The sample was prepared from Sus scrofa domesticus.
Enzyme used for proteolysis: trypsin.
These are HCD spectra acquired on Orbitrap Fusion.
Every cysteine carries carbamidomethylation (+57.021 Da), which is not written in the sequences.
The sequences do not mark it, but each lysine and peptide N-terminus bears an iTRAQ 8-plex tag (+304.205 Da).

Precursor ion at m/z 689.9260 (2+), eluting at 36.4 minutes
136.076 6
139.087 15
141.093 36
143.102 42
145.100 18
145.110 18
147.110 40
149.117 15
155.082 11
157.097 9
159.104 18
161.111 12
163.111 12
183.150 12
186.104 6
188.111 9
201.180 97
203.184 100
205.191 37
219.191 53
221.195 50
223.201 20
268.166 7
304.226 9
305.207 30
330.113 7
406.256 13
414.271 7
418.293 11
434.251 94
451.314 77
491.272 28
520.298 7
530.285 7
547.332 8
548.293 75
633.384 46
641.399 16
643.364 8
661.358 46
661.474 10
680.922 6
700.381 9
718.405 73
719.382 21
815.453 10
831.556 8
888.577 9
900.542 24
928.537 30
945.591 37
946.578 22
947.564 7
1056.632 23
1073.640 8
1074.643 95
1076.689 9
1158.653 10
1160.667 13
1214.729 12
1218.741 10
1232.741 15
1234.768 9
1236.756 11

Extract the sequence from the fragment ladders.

Precursor (2+) at m/z 689.9260: neutral mass 1377.837 Da.

y ions: C-terminus first, starting mass water plus a proton (19.018):
y1 451.314: +432.296 = K(+304.21)
y(n) 831.556: +380.242 = unidentified residues
y(n) 888.577: +57.021 = G
y(n) 945.591: +57.014 = G
The gap from the last y ion to the whole peptide (MH+) is 433.25, which corresponds to E with the terminal +304.21

From the N-terminus, the b series, with one proton (1.007) as its origin:
b1 434.251: +433.244 = E with the terminal +304.21
b2 491.272: +57.021 = G
b3 548.293: +57.021 = G
b5 718.405: +170.112 = a gap consistent with A + V, or G + L/I
b6 815.453: +97.048 = P
b7 928.537: +113.084 = L/I
Step from the final b ion to the whole peptide (MH+ - H2O): 432.30 = K(+304.21)

These singly charged ions give only part of the sequence: EGG{170.112}PLK. Mass does not tell L from I, so L stands for either.

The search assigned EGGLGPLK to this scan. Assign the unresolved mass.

LG accounts for the 170.112 gap (calc. 170.106).
Peptide mass: 1377.844 Da (calculated).

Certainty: 95%
Fragment assignments: internal-LGP at 268.17, a1 at 406.26, b1 at 434.25, y1 at 451.31, b2 at 491.27, a3 at 520.30, b3-H2O at 530.29, b3 at 548.29, b4-H2O at 643.36, precursor-H2O^2+ at 680.92, b5-H2O at 700.38, b5 at 718.41, b6 at 815.45, y5 at 831.56, y6 at 888.58, a7 at 900.54, b7 at 928.54, y7 at 945.59